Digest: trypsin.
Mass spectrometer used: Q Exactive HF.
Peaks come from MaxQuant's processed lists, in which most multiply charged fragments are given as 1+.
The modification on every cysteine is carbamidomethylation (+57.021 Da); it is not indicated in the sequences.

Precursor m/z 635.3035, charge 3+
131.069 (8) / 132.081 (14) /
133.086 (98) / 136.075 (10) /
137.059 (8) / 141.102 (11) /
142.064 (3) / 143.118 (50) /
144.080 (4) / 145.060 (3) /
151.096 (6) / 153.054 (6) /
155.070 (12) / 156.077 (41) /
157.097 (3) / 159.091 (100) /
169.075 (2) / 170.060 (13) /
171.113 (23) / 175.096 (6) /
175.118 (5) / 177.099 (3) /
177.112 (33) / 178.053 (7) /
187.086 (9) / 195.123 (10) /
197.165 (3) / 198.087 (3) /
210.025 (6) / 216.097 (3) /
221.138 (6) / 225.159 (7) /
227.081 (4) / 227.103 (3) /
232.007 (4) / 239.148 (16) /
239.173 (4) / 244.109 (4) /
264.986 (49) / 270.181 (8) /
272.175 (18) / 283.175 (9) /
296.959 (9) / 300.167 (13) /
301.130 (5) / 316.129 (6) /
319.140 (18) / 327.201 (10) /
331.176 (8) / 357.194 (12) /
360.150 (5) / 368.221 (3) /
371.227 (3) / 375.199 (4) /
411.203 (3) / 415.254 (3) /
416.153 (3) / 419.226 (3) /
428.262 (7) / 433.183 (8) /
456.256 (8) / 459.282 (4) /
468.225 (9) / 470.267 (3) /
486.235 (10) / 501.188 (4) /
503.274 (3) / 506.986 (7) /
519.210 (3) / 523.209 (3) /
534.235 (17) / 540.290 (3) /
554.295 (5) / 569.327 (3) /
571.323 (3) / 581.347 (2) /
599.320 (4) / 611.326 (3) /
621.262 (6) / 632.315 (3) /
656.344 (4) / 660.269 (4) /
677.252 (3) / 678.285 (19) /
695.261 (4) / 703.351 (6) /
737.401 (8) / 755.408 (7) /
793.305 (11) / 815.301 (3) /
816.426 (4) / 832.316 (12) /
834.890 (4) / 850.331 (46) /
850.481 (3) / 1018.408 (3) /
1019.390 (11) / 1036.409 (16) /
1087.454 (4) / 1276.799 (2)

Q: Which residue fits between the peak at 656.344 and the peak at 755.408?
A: The distance between the peaks is 99.064, which fits the residue mass of valine (V), 99.068.

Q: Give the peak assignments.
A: 156.077 y1 +H; 319.140 y2 +Y; 433.183 y3 +N; 534.235 y4 +T; 621.262 y5 +S; 678.285 y6 +G; 793.305 y7 +D; 850.331 y8 +G; 1036.409 y9 +W; 171.113 b2 +GL; 486.235 b4 +EW; 599.320 b5 +L; 656.344 b6 +G; 755.408 b7 +V; 301.130 y2-H2O; 416.153 y3-NH3; 660.269 y6-H2O; 832.316 y8-H2O; 1018.408 y9-H2O; 1019.390 y9-NH3; 468.225 b4-H2O; 737.401 b7-H2O; 850.481 b8-H2O; 143.118 a2; 571.323 a5; 145.060 internal GS; 157.097 internal GV; 198.087 internal TN-H2O; 216.097 internal TN; 244.109 internal WG; 270.181 internal LGV; 316.129 internal EW; 357.194 internal WLG; 360.150 internal GSTN; 136.075 imm(Y); 159.091 imm(W)

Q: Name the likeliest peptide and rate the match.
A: GLEWLGVIWGDGSTNYH
Probability: 0.98
Competing matches: none in contention

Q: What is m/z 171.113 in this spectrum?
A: The peak at m/z 171.113 is the ion b2, which here means the first 2 residues (GL), charge 1+.

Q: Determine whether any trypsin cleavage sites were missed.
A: Missed sites: 0.